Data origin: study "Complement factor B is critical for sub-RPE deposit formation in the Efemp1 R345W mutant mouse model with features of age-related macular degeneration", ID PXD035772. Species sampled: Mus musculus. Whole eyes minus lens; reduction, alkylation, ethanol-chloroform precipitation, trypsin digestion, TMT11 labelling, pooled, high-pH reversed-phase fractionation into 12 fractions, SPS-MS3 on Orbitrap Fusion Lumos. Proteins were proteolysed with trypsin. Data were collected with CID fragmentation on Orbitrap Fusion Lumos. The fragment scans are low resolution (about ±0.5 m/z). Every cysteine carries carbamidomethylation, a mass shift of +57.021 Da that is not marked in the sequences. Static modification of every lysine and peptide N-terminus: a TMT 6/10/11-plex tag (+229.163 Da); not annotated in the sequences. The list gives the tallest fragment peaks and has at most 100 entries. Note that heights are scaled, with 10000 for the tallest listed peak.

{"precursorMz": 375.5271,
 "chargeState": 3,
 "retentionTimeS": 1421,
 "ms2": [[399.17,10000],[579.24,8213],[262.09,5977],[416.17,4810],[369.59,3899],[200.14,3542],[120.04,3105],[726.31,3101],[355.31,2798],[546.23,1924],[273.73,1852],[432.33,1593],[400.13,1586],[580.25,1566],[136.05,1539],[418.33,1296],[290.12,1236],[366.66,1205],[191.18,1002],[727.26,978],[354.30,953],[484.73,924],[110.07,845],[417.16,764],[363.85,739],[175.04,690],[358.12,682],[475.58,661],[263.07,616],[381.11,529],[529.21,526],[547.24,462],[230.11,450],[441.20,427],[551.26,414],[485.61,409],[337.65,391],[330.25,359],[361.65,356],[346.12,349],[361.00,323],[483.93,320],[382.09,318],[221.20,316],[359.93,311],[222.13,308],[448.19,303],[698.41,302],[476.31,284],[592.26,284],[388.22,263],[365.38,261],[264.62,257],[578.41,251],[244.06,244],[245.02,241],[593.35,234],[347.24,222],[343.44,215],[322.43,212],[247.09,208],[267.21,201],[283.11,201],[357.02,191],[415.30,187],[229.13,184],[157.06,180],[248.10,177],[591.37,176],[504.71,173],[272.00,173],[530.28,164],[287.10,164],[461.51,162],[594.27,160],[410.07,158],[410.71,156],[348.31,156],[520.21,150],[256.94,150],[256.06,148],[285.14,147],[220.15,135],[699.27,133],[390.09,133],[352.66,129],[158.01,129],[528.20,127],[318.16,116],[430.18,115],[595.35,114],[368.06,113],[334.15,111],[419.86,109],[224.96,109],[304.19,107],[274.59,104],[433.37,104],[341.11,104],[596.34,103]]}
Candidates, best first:
- GEYFHSR | 99%
Chemical formula: C48[13C]4H74N13[15N]O14
Calculated mass: 1123.5613 Da
Backbone bonds with an ion: 5 of 6
From protein: Flavin-containing monooxygenase 1 (Fmo1, P50285)
Location: 168-174
Organism: Mus musculus
Measured neutral mass: 1123.559 Da
Ions assigned: 110.07 -> immonium H, 120.04 -> immonium F, 136.05 -> immonium Y, 175.04 -> y1, 200.14 -> y3^2+, 244.06 -> y2-18, 262.09 -> y2, 273.73 -> y4^2+, 290.12 -> b3^2+, 355.31 -> y5^2+, 369.59 -> parent-18^3+, 381.11 -> y3-18, 388.22 -> a2, 399.17 -> y3, 400.13 -> y3 isotope, 416.17 -> b2, 417.16 -> b2 isotope, 432.33 -> b5^2+, 546.23 -> y4, 547.24 -> y4 isotope, 551.26 -> a3, 579.24 -> b3, 580.25 -> b3 isotope, 726.31 -> b4, 727.26 -> b4 isotope